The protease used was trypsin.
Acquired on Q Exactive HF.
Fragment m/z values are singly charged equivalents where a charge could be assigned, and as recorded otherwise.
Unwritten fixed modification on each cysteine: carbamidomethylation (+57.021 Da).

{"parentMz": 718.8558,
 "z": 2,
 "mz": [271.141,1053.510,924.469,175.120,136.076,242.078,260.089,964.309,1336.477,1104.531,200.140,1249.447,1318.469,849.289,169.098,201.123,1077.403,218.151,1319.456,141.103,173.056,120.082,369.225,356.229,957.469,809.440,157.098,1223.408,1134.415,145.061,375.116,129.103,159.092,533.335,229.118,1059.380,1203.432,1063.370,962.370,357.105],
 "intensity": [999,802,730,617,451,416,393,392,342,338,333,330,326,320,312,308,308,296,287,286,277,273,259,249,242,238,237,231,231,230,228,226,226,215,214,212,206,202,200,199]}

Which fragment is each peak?
120.082 immonium F
129.103 a2
157.098 b2
200.140 y2-H2O
201.123 y2-NH3
218.151 y2
271.141 b3
533.335 y5
809.440 y7
924.469 y8
1053.510 y9

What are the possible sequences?
VGNLEDFETTIAK (90%)

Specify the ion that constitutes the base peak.
At m/z 271.141: b3, corresponding to the first 3 residues (VGN), charge 1+.